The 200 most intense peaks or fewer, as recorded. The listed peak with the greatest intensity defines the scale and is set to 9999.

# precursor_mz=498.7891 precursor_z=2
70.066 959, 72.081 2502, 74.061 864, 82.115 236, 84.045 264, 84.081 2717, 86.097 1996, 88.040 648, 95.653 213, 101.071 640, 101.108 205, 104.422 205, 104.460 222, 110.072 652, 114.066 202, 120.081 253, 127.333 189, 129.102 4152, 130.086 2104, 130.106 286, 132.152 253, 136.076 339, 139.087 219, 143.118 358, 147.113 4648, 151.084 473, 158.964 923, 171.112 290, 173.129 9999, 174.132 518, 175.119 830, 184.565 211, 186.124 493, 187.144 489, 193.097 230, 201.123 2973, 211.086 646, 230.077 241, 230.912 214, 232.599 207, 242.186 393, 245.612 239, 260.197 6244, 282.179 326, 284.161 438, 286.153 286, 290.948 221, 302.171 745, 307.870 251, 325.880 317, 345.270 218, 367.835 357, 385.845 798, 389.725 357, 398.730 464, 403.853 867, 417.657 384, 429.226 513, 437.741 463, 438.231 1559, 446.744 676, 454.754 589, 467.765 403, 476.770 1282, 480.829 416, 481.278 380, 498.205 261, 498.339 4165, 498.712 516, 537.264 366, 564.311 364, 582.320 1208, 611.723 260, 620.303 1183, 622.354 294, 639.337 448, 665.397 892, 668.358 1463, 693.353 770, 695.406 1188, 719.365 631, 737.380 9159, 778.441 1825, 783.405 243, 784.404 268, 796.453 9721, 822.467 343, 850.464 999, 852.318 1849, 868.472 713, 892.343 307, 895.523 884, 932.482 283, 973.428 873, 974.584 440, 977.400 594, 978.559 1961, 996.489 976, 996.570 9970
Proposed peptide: TVTIGKDIK, carrying a sodium ion in place of a proton (+21.982 Da) at an undetermined site
Conf.: fairly confident
Observed mass: 995.564 Da
Annotation:
* 173.129 = a2
* 996.570 = precursor
* 796.453 = y7
* 737.380 = b7
* 260.197 = y2
* 147.113 = y1
* 129.102 = y1-H2O
* 201.123 = b2
* 84.081 = imm K-NH3
* 72.081 = imm V
* 130.086 = y1-NH3
* 86.097 = imm L/I
* 778.441 = y7-H2O
* 582.320 = y5
* 695.406 = y6
* 850.464 = b8
* 895.523 = y8
* 74.061 = a1
* 302.171 = b3
* 719.365 = b7-H2O
* 174.132 = a2 M+1
* 186.124 = int(GK)
* 398.730 = y7++
* 284.161 = b3-H2O
* 242.186 = y2-H2O
* 564.311 = y5-H2O
* 143.118 = int(IG-CO)
* 389.725 = y7-H2O++
* 822.467 = a8
* 171.112 = int(IG)
* 130.106 = y1-H2O M+1
* 101.108 = imm K

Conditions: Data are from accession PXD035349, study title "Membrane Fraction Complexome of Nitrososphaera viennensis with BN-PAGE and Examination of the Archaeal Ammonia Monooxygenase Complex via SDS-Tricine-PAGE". organism=Nitrososphaera viennensis EN76. Sample details: strain: EN76; material: membrane fraction; medium: freshwater medium with ammonium chloride and pyruvate; setting: continuous bioreactor culture; extract: n-dodecyl-beta-D-maltoside solubilised membrane proteins, gel bands. Proteins were subjected to digestion with trypsin. Run on Q Exactive HF. Multiply charged fragments may be listed at their singly charged m/z, since the data were charge-deconvoluted.